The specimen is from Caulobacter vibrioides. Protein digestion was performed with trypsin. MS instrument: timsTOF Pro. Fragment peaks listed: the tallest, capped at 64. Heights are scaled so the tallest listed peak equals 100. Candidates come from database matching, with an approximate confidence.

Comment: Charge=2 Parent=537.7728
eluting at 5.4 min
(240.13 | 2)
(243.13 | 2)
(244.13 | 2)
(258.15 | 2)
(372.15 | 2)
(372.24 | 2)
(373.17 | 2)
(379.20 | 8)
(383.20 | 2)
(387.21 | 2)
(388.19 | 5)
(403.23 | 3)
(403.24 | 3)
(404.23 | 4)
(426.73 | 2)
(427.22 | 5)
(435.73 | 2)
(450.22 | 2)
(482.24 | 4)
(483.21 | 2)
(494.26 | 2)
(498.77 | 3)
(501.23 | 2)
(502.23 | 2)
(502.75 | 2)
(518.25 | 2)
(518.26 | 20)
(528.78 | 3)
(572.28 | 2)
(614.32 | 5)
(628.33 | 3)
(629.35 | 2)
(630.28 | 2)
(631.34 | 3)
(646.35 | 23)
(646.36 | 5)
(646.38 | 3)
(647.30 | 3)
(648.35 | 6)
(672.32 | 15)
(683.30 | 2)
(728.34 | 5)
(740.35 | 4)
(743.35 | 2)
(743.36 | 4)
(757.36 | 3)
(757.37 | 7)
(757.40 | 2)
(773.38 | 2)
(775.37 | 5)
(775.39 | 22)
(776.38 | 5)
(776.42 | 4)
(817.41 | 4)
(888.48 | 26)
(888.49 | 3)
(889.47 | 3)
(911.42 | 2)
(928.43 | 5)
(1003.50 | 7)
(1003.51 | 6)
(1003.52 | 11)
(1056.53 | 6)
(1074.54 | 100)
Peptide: ADLEKDAGQK, confident
Calculated monoisotopic mass: 1073.5353 Da
Backbone bonds with an ion: 8 of 9
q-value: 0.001
Specificity: one end was not made by the enzyme
Stretches of unproven order: G8-Q9
What each peak is:
(240.13 | 2) = n/a
(243.13 | 2) = n/a
(244.13 | 2) = n/a
(258.15 | 2) = y2-NH3
(372.15 | 2) = internal DAGQ
(372.24 | 2) = n/a
(373.17 | 2) = internal EKD
(379.20 | 8) = y7-H2O++
(383.20 | 2) = n/a
(387.21 | 2) = n/a
(388.19 | 5) = n/a
(403.23 | 3) = y4
(403.24 | 3) = n/a
(404.23 | 4) = n/a
(426.73 | 2) = n/a
(427.22 | 5) = n/a
(435.73 | 2) = y8-H2O++
(450.22 | 2) = n/a
(482.24 | 4) = n/a
(483.21 | 2) = n/a
(494.26 | 2) = n/a
(498.77 | 3) = n/a
(501.23 | 2) = y5-NH3
(502.23 | 2) = n/a
(502.75 | 2) = n/a
(518.25 | 2) = n/a
(518.26 | 20) = y5
(528.78 | 3) = parent-H2O++
(572.28 | 2) = n/a
(614.32 | 5) = n/a
(628.33 | 3) = y6-H2O
(629.35 | 2) = n/a
(630.28 | 2) = n/a
(631.34 | 3) = n/a
(646.35 | 23) = y6
(646.36 | 5) = n/a
(646.38 | 3) = n/a
(647.30 | 3) = n/a
(648.35 | 6) = n/a
(672.32 | 15) = b6
(683.30 | 2) = n/a
(728.34 | 5) = n/a
(740.35 | 4) = n/a
(743.35 | 2) = n/a
(743.36 | 4) = b7
(757.36 | 3) = n/a
(757.37 | 7) = y7-H2O
(757.40 | 2) = n/a
(773.38 | 2) = n/a
(775.37 | 5) = n/a
(775.39 | 22) = y7
(776.38 | 5) = n/a
(776.42 | 4) = n/a
(817.41 | 4) = n/a
(888.48 | 26) = y8
(888.49 | 3) = n/a
(889.47 | 3) = n/a
(911.42 | 2) = b9-NH3
(928.43 | 5) = b9
(1003.50 | 7) = n/a
(1003.51 | 6) = y9
(1003.52 | 11) = n/a
(1056.53 | 6) = n/a
(1074.54 | 100) = parent